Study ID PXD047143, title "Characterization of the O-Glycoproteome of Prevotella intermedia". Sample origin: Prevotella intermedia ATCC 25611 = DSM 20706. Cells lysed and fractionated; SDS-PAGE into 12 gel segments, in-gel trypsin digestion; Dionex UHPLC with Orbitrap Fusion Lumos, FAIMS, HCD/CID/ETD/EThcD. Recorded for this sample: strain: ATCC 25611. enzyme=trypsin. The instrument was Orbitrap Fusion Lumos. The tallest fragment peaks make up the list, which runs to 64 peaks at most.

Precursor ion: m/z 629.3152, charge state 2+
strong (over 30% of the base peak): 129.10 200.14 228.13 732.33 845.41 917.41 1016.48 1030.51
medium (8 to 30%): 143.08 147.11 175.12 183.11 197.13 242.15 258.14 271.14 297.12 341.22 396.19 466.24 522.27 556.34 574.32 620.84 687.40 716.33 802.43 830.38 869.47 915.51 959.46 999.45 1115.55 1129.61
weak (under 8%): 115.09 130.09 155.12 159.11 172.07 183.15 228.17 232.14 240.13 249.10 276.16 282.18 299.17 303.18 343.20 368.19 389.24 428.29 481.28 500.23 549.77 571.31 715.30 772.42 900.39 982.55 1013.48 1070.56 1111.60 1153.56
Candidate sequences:
- NLLSNSYYAGR (confidence 99%)
Mods: none; Calculated mass: 1256.6149 Da; Precursor error: +0.7 ppm; Share of listed intensity explained: 29%; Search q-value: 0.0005; Protein: DUF4136 domain-containing protein (CUC04_07105, A0A2G9IHD4); Residues: 185-195; Protein's organism: Prevotella intermedia; Observed mass: 1256.616 Da
Labelled peaks:
* 175.12 = y1 +R
* 232.14 = y2 +G
* 303.18 = y3 +A
* 466.24 = y4 +Y
* 716.33 = y6 +SY
* 830.38 = y7 +N
* 917.41 = y8 +S
* 228.13 = b2 +NL
* 341.22 = b3 +L
* 900.39 = y8-17
* 1013.48 = y9-17
* 200.14 = a2
Looks chimeric with: KVDIDLGQIEK/2 at m/z 629.35, with y1 147.11, b2 228.17, y2 276.16, b3 343.20, y3 389.24, b5 571.31, y5 574.32, y6 687.40, y7 802.43, b8 869.47, y8 915.51, b9 982.55, b10 1111.60, y10 1129.61